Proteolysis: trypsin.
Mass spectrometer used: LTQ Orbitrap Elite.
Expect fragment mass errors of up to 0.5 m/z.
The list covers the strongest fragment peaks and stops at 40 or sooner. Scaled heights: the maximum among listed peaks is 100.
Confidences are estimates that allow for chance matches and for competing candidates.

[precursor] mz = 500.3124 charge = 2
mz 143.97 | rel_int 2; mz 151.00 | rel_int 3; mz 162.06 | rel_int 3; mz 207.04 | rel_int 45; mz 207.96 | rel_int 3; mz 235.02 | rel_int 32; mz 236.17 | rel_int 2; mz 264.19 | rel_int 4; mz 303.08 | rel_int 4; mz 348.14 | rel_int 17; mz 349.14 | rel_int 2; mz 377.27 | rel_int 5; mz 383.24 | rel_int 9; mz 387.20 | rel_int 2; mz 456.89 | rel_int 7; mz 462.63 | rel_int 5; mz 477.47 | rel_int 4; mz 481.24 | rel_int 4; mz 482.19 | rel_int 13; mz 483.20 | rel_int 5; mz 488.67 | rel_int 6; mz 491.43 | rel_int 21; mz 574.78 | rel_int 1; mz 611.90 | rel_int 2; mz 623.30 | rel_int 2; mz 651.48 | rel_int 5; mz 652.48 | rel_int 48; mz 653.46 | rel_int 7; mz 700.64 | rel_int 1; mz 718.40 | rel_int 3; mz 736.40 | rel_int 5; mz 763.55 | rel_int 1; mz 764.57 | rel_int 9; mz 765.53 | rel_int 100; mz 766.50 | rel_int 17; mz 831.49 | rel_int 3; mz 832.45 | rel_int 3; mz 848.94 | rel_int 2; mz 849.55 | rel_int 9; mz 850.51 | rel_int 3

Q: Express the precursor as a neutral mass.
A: 998.610 Da, found by subtracting 1.00728 from the m/z and multiplying the difference by 2.

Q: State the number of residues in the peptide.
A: Residue count: 8.

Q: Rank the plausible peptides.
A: SFLFQLLK[Label:2H(4)]
Reliability: near certain, 99%
Alternatives: none found

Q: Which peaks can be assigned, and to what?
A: 151.00 y1, 207.04 a2, 235.02 b2, 264.19 y2, 348.14 b3, 377.27 y3, 383.24 y6++, 456.89 y7++, 491.43 precursor-H2O++, 623.30 b5, 652.48 y5, 653.46 y5 13C, 718.40 b6-H2O, 736.40 b6, 765.53 y6, 766.50 y6 13C, 831.49 b7-H2O, 849.55 b7, 850.51 b7 13C

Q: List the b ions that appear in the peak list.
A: b2, b3, b5, b6 and b7.